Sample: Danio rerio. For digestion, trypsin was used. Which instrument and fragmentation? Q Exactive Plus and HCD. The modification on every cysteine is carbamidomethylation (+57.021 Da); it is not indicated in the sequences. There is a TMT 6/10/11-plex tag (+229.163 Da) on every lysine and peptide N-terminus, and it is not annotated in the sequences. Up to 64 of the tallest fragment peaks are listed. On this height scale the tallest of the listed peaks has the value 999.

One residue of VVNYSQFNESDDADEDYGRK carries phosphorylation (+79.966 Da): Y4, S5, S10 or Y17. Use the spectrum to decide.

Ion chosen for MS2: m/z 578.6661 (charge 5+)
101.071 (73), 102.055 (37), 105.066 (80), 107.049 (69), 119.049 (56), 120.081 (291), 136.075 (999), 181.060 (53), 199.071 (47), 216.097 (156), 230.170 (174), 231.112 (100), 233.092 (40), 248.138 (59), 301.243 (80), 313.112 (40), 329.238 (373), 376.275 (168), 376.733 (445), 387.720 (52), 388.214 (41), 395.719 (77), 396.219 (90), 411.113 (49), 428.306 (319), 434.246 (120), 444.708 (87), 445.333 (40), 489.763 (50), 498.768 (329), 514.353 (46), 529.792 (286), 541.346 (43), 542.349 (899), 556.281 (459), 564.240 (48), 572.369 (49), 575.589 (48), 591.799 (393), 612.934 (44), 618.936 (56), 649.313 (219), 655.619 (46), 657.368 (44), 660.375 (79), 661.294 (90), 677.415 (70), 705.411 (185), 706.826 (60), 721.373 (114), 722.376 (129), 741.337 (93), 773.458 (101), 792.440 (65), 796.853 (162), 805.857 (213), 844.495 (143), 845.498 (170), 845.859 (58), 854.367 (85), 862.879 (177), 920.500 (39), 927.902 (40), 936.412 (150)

The peptide is VVNYSQFNES[Phospho]DDADEDYGRK, with the modification on S10. Fits S10, not S5: b5 at 792.440 and b6 at 920.500. Judged by b4 at 705.411, b5 at 792.440 and b6 at 920.500, the fit is to S10 and not to Y4. Ion(s) y4²⁺ at 376.733, y7²⁺ at 556.281 and y8²⁺ at 591.799: match for S10, no match for Y17.

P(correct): 0.99
Fragment annotation:
  101.071 Q immonium
  102.055 E immonium
  120.081 F immonium
  136.075 Y immonium
  216.097 int(SQ)
  230.170 intact tag
  301.243 a1
  329.238 b1
  376.275 y1
  376.733 y4²⁺
  428.306 b2
  434.246 y5²⁺
  489.763 y6-H2O²⁺
  498.768 y6²⁺
  514.353 a3
  542.349 b3
  556.281 y7²⁺
  572.369 y3-NH3
  591.799 y8²⁺
  649.313 y9²⁺
  677.415 a4
  705.411 b4
  706.826 y10²⁺
  741.337 y11-H3PO4²⁺
  792.440 b5
  805.857 y12-H3PO4²⁺
  862.879 y13-H3PO4²⁺
  920.500 b6
  936.412 y14-H3PO4²⁺